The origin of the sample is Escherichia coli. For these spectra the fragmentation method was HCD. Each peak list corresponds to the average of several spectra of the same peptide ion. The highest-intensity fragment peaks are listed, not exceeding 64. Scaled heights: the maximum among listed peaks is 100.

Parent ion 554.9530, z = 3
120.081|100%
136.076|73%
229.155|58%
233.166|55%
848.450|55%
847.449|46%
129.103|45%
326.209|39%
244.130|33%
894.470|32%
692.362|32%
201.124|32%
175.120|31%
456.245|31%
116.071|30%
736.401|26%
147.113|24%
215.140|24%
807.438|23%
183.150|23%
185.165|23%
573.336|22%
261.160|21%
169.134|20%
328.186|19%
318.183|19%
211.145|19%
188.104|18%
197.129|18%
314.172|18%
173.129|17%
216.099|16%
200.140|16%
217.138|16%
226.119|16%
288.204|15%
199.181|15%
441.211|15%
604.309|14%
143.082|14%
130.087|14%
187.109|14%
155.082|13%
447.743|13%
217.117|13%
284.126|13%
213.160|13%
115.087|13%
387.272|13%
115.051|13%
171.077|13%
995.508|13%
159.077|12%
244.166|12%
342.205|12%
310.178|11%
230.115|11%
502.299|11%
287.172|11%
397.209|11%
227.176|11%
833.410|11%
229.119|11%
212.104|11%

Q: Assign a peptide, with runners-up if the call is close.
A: NTPSAANISAYADIVR, 0.99

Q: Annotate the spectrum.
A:
  175.120 y1
  387.272 y3
  502.299 y4
  573.336 y5
  287.172 y5^2+
  736.401 y6
  807.438 y7
  894.470 y8
  447.743 y8^2+
  216.099 b2
  188.104 a2
  136.076 immonium Y

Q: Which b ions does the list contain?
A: b2.

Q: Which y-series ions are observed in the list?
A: y1, y3, y4, y5, y6, y7 and y8.

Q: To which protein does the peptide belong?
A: Replicative DNA helicase DnaB (dnaB, P0ACB0), residues 112 to 127.

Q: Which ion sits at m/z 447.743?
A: Peak at m/z 447.743, assigned y8^2+: the last 8 residues (SAYADIVR), charge 2+.